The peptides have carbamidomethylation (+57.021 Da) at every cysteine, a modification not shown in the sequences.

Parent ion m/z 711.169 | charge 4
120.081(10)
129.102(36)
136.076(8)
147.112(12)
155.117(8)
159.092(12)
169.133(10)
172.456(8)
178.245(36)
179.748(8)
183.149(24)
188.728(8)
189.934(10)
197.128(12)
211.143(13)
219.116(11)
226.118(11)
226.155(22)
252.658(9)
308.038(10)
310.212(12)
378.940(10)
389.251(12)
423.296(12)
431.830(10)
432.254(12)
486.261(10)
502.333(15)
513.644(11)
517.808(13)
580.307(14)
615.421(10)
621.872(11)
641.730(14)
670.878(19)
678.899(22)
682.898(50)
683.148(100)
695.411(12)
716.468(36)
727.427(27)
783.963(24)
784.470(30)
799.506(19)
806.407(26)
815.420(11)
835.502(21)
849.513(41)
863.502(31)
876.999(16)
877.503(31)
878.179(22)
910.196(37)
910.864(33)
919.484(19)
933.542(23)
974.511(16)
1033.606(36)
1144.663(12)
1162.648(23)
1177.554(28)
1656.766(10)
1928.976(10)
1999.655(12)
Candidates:
1. LPETIHVEPKPVIIIEGIM[Oxidation]TLLNKK | 99%
Elemental formula: C131H225N31O36S; Calculated monoisotopic mass: 2840.6449 Da; Share of listed intensity explained: 56%; Source protein: Uridine kinase (udk, A0A2G9IEV2); Observed mass: 2840.647 Da; Residues whose order the peaks leave open: E3-I5, H6-E8, P9-K10, P11-V12, N23-K24
Explained peaks: 129.102 y1-H2O+; 147.112 y1+; 183.149 a2+; 211.143 b2+; 310.212 internal PVI; 389.251 y3+; 423.296 internal PVII; 432.254 y7++; 502.333 y4+; 615.421 y5+; 641.730 y17+++; 670.878 b12++; 682.898 y24++++; 683.148 y24++++ 13C; 716.468 y6+; 727.427 b13++; 783.963 b14++; 784.470 b14++ 13C; 799.506 y7-CH4SO+; 849.513 y15++; 863.502 y7+; 910.196 y24+++; 919.484 b8+; 933.542 b17++; 1033.606 y9+; 1144.663 y20++; 1162.648 y10+

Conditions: The sample material stems from Prevotella intermedia ATCC 25611 = DSM 20706. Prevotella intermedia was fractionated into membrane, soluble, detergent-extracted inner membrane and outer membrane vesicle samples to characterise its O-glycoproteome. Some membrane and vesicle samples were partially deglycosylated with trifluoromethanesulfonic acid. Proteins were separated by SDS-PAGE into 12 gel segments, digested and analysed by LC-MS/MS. Experimental condition: strain: ATCC 25611. Proteolysis: trypsin. Mass spectrometer used: Orbitrap Fusion Lumos.